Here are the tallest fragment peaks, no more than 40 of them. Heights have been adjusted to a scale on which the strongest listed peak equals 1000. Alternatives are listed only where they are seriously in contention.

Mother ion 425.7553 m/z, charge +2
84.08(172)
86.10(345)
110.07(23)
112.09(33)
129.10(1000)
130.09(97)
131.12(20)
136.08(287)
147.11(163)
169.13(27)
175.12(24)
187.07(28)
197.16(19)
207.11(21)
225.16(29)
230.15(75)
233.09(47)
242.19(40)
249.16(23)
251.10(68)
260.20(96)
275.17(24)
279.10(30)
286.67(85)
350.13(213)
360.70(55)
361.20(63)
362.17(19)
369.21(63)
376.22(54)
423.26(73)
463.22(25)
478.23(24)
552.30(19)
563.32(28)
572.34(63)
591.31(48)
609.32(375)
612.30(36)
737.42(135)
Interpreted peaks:
y1: 147.11
y2: 260.20
y3: 423.26
y4: 552.30
y5: 609.32
y6: 737.42
y6^2: 369.21
b2: 242.19
b5: 591.31
y1-18: 129.10
y1-17: 130.09
y6-17^2: 360.70
b2-17: 225.16
a5: 563.32
int. GE: 187.07
int. GEY: 350.13
int. GEYL: 463.22
int. KGEY: 478.23
immonium K-17: 84.08
immonium L/I: 86.10
immonium Y: 136.08
Suggested sequence: LKGEYLK
Confidence: 99%
Modifications: none
Molecular formula: C40H67N9O11
Matched intensity: 81%
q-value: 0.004
Order not shown by the fragments: none

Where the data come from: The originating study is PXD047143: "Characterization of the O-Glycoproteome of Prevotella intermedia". Sample source (organism): Prevotella intermedia ATCC 25611 = DSM 20706. The sample: strain: ATCC 25611. Enzymatic digestion was performed using trypsin. Recorded on Orbitrap Fusion Lumos.